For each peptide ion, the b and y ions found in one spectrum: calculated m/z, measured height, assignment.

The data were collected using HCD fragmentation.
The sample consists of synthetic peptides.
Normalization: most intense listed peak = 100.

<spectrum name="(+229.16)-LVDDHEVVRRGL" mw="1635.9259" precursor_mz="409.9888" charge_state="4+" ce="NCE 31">
<mz>132.10 300.70 322.53 343.25 345.22 350.23 360.87 399.21 405.22 414.76 442.32 469.74 483.29 501.33 502.62 519.28 540.80 557.35 598.31 600.39 647.85 672.38</mz>
<relInt>3 1 66 75 2 24 79 3 9 100 32 9 60 4 4 2 22 85 24 4 10 43</relInt>
<ann>"y1" "y5^2" "y8^3" "b1" "y3" "y6^2" "y9^3" "y10^3" "b5^2" "y7^2" "b2" "b6^2" "y8^2" "y4" "b11^3" "b7^2" "y9^2" "b3" "y10^2" "y5" "y11^2" "b4"</ann>
</spectrum>

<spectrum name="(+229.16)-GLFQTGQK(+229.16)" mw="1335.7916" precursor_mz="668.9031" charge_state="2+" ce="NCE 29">
<mz>287.19 376.28 400.28 504.33 547.34 561.36 662.40 675.40 776.45 790.46 833.47 937.53 961.53 1050.61</mz>
<relInt>30 57 100 8 80 70 98 81 55 61 8 91 44 26</relInt>
<ann>"b1" "y1" "b2" "y2" "b3" "y3" "y4" "b4" "b5" "y5" "b6" "y6" "b7" "y7"</ann>
</spectrum>

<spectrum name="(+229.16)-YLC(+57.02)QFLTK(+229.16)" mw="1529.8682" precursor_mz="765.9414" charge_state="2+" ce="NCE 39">
<mz>376.28 393.23 477.32 506.32 590.41 666.35 737.48 794.41 865.53 941.48 1025.57 1054.56 1138.65 1155.61</mz>
<relInt>59 100 52 38 30 19 22 23 9 19 15 11 11 4</relInt>
<ann>"y1" "b1" "y2" "b2" "y3" "b3" "y4" "b4" "y5" "b5" "y6" "b6" "y7" "b7"</ann>
</spectrum>

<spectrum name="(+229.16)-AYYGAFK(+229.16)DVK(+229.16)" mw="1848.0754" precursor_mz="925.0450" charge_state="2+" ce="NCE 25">
<mz>301.21 376.28 464.27 475.34 590.37 627.33 684.36 687.88 737.41 755.39 774.94 947.63 1094.70 1222.76 1259.72 1374.75 1385.82 1473.81 1548.88</mz>
<relInt>15 24 11 100 7 12 8 34 17 8 21 8 10 18 9 76 20 12 11</relInt>
<ann>"b1" "y1" "b2" "y2" "y3" "b3" "b4" "b8^2" "b9^2" "b5" "y9^2" "y4" "y5" "y7" "b7" "b8" "y8" "b9" "y9"</ann>
</spectrum>